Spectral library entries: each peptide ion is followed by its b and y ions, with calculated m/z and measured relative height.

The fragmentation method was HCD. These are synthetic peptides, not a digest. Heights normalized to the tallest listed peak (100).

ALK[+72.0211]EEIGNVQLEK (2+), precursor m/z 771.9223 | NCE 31
BEGIN PEAKS
(147.113) 49 (y1)
(185.128) 36 (b2)
(276.155) 28 (y2)
(365.708) 1 (y6^2+)
(385.245) 93 (b3)
(389.239) 37 (y3)
(464.243) 2 (b8^2+)
(513.777) 2 (b9^2+)
(514.287) 24 (b4)
(515.282) 4 (y9^2+)
(517.298) 34 (y4)
(616.366) 15 (y5)
(634.348) 1 (b11^2+)
(643.330) 23 (b5)
(679.862) 11 (y11^2+)
(730.409) 18 (y6)
(736.404) 6 (y12^2+)
(756.414) 3 (b6)
(787.431) 100 (y7)
(813.435) 2 (b7)
(900.515) 60 (y8)
(927.478) 2 (b8)
(1026.547) 4 (b9)
(1029.557) 65 (y9)
(1154.605) 1 (b10)
(1158.600) 87 (y10)
(1358.716) 19 (y11)
END PEAKS

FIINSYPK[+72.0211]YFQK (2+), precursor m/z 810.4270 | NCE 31
BEGIN PEAKS
(147.113) 13 (y1)
(261.160) 96 (b2)
(275.171) 8 (y2)
(374.244) 8 (b3)
(422.240) 22 (y3)
(441.740) 5 (y6^2+)
(523.271) 1 (y7^2+)
(575.319) 6 (b5)
(585.303) 22 (y4)
(673.345) 3 (b10^2+)
(680.351) 1 (y10^2+)
(737.374) 6 (b11^2+)
(785.419) 7 (y5)
(882.472) 100 (y6)
(1045.535) 22 (y7)
(1132.567) 24 (y8)
(1246.610) 26 (y9)
(1345.683) 2 (b10)
(1359.694) 18 (y10)
(1472.778) 1 (y11)
END PEAKS

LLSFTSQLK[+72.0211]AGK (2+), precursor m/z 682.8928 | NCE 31
BEGIN PEAKS
(147.113) 100 (y1)
(204.134) 28 (y2)
(227.175) 72 (b2)
(275.171) 56 (y3)
(314.207) 62 (b3)
(461.276) 6 (b4)
(475.287) 38 (y4)
(581.329) 7 (b10^2+)
(588.372) 20 (y5)
(649.356) 12 (b6)
(716.430) 15 (y6)
(777.414) 10 (b7)
(803.462) 58 (y7)
(904.510) 78 (y8)
(1051.578) 35 (y9)
(1138.610) 67 (y10)
(1251.694) 5 (y11)
END PEAKS

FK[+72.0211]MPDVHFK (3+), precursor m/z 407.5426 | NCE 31
BEGIN PEAKS
(147.113) 78 (y1)
(216.124) 38 (y3^2+)
(265.658) 71 (y4^2+)
(294.181) 28 (y2)
(323.171) 11 (y5^2+)
(346.160) 2 (b5^2+)
(348.192) 79 (b2)
(371.698) 63 (y6^2+)
(431.240) 55 (y3)
(437.218) 7 (y7^2+)
(479.232) 38 (b3)
(530.309) 18 (y4)
(537.276) 3 (y8^2+)
(576.285) 1 (b4)
(645.336) 20 (y5)
(691.312) 4 (b5)
(742.388) 100 (y6)
(790.380) 2 (b6)
(873.429) 8 (y7)
END PEAKS

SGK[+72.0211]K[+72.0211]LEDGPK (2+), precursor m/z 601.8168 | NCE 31
BEGIN PEAKS
(145.061) 12 (b2)
(147.113) 5 (y1)
(244.166) 11 (y2)
(301.187) 59 (y3)
(345.177) 86 (b3)
(416.214) 23 (y4)
(429.732) 4 (y7^2+)
(451.727) 1 (b7^2+)
(480.238) 1 (b8^2+)
(529.790) 55 (y8^2+)
(545.257) 59 (y5)
(558.301) 14 (y9^2+)
(658.341) 87 (y6)
(787.420) 2 (b6)
(858.457) 100 (y7)
(902.447) 1 (b7)
(959.468) 1 (b8)
(1056.521) 1 (b9)
(1058.573) 9 (y8)
(1115.594) 2 (y9)
END PEAKS